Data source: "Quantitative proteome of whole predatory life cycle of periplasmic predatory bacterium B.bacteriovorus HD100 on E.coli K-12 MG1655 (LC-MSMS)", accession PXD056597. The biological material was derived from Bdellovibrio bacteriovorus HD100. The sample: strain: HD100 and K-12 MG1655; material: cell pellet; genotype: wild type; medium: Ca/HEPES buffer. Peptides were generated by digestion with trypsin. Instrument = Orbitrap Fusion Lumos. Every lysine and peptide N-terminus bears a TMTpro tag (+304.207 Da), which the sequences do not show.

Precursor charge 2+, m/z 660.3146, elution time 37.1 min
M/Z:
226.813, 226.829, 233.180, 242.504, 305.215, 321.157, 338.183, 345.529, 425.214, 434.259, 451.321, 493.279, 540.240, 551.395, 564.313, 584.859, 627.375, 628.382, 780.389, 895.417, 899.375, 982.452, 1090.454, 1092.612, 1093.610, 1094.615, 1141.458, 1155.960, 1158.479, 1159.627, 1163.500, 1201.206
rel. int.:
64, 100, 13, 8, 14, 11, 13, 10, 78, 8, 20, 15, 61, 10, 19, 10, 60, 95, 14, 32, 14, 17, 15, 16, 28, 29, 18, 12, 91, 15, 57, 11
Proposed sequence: GMATDDSYR
Probability correct: 99%
Next best: none
PTMs: only the fixed ones; Elemental formula: C48[13C]7H87N13[15N]2O20S; Calculated mass: 1318.6148 Da; Precursor error: -0.1 ppm; Matched intensity: 28%; Backbone bonds with an ion: 5 of 8; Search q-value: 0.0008; Source protein: Acetyltransferase (Bd0335, Q6MQW7); Residues: 77-85; Taxon: Bdellovibrio bacteriovorus; Order not fixed by the main ion series: G1-M2, T4-D5, Y8-R9
What each peak is: 425.214 -> y3; 540.240 -> y4; 895.417 -> b6; 564.313 -> b3; 982.452 -> b7; 493.279 -> b2; 305.215 -> cleaved tag; 780.389 -> b5; 338.183 -> y2; 321.157 -> y2-NH3